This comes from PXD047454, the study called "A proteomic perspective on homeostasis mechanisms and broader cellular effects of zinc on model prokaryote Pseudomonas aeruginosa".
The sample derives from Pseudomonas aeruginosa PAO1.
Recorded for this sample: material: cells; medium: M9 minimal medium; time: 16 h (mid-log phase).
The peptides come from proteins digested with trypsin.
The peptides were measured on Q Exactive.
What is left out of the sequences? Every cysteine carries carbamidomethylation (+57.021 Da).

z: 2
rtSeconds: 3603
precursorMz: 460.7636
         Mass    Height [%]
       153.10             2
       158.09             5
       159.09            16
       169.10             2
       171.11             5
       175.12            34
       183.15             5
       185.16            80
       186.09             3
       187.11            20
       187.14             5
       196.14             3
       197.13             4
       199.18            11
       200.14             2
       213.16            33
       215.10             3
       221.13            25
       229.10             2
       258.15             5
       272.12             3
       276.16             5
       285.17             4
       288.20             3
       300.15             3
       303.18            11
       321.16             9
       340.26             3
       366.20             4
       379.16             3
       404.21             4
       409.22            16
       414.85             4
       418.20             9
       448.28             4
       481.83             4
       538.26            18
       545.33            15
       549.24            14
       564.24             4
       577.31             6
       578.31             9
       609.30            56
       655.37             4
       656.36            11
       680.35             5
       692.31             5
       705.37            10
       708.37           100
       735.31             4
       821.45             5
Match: VIVAEAYR (very high, 99%)
Modifications: none
Chemical formula: C42H69N11O12
Bond coverage: 6 of 7
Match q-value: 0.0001
Protein match: Protein HflC (hflC, Q9HUM3)
Position in protein: 217-224
Measured neutral mass: 919.513 Da
What each peak is: 708.37 -> y6; 185.16 -> a2; 609.30 -> y5; 175.12 -> y1; 213.16 -> b2; 538.26 -> y4; 409.22 -> y3; 321.16 -> y2-NH3; 821.45 -> y7; 158.09 -> y1-NH3; 171.11 -> int. VA; 272.12 -> int. AEA; 300.15 -> int. VAE